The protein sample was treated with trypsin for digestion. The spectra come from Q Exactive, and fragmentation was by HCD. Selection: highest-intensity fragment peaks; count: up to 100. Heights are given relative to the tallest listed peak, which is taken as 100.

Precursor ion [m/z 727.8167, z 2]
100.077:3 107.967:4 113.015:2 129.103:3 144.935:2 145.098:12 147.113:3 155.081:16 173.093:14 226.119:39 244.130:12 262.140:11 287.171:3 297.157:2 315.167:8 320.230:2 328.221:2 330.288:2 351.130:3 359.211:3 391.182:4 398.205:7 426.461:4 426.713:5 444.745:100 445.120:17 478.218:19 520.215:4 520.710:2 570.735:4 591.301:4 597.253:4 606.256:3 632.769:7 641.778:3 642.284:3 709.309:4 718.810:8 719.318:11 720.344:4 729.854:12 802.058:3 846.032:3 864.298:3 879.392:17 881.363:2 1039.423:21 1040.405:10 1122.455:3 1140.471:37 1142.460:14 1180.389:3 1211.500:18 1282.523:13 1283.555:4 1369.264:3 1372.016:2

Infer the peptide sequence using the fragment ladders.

The precursor at m/z 727.8167 with charge 2+ has a neutral mass of 1453.619 Da.

y ions read from the C-terminal end; the starting point is water plus a proton (19.018):
y1 147.113: +128.095 = K
y2 262.140: +115.027 = D
y3 391.182: +129.042 = E
y4 478.218: +87.036 = S
y5 591.301: +113.083 = L/I
y7 879.392: +288.091 = maybe C(+57.02) + Q; order not shown
y8 1039.423: +160.031 = C(+57.02)
y9 1140.471: +101.048 = T
y10 1211.500: +71.029 = A
Subtract the last y ion from the whole peptide (MH+): 243.13 = maybe D + K, or R + S; order not shown

We read the b series from the N-terminus, starting from a proton (1.007):
b2 173.093: +172.086 = maybe A + T; order not shown
b3 244.130: +71.037 = A
b4 315.167: +71.037 = A

Sequence with mass gaps: [gap 172.086]AATC[Carbamidomethyl][gap 288.091]LSEDK. Mass does not tell L from I, so L stands for either.

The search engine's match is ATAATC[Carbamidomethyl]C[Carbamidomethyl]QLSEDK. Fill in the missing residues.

AT accounts for the 172.086 gap (calc. 172.085).
C[Carbamidomethyl]Q accounts for the 288.091 gap (calc. 288.089).
Calculated mass 1453.618 Da; observed 1453.619 Da.

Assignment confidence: 99%
Fragment annotation: 129.103 -> y1-18; 145.098 -> a2; 147.113 -> y1; 155.081 -> b2-18; 173.093 -> b2; 226.119 -> b3-18; 244.130 -> b3; 262.140 -> y2; 287.171 -> a4; 297.157 -> b4-18; 315.167 -> b4; 391.182 -> y3; 398.205 -> b5-18; 478.218 -> y4; 520.215 -> y8^2; 570.735 -> y9^2; 591.301 -> y5; 597.253 -> y10-18^2; 606.256 -> y10^2; 632.769 -> y11-18^2; 641.778 -> y11^2; 642.284 -> y11^2 iso1; 718.810 -> precursor-18^2; 719.318 -> precursor-18^2 iso1; 879.392 -> y7; 1039.423 -> y8; 1122.455 -> y9-18; 1140.471 -> y9; 1211.500 -> y10